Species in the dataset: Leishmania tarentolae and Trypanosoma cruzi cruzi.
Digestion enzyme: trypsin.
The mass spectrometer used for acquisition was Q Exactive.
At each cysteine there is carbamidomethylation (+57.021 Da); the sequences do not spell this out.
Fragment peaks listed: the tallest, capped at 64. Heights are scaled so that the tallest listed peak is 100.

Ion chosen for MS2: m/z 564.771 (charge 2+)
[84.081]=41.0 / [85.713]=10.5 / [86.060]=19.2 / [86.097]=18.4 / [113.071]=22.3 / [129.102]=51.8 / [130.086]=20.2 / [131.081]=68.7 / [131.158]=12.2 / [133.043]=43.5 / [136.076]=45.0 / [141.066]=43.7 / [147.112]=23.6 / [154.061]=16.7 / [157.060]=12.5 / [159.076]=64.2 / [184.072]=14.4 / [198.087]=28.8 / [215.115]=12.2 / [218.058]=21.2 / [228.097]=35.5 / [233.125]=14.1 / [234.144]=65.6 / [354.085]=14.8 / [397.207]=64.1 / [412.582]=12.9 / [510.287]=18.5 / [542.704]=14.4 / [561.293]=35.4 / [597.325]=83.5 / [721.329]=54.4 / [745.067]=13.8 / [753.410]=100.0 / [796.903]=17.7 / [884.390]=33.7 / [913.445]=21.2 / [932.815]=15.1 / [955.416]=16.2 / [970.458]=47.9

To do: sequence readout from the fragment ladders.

The precursor sits at m/z 564.771 with charge 2+, so the neutral mass is 1127.527 Da.

y ladder as read from the C-terminus, with water plus a proton (19.018) as the base:
y1 147.112: +128.094 = K
y2 234.144: +87.032 = S
y3 397.207: +163.063 = Y
y4 510.287: +113.080 = L/I
y5 597.325: +87.038 = S
y 753.410: +156.085 = perhaps R, or G + V (order unknown)
y 913.445: +160.035 = C(+57.02)
y 970.458: +57.013 = G
Subtract the last y ion from the whole peptide (MH+): 158.08 = perhaps A + S, or G + T (order unknown)

So far the sequence reads (158.08 Da)GC(156.085 Da)SLYSK, with masses in place of the unread parts. Read L as L or I.

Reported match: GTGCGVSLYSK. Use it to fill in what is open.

- GT: calculated 158.069, observed 158.08
- GV: calculated 156.090, observed 156.085
Its calculated mass is 1127.528 Da, and the precursor gives 1127.527.

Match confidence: very strong, 99%
Peak annotations: {"K-NH3 immonium": 84.081, "L/I immonium": 86.097, "y1-H2O": 129.102, "y1-NH3": 130.086, "a2": 131.081, "C(cam) immonium": 133.043, "Y immonium": 136.076, "b2-H2O": 141.066, "y1": 147.112, "b2": 159.076, "b3-H2O": 198.087, "int. GC": 218.058, "y2": 234.144, "y3": 397.207, "y4": 510.287, "y5": 597.325, "y7": 753.410, "y8": 913.445, "y9": 970.458}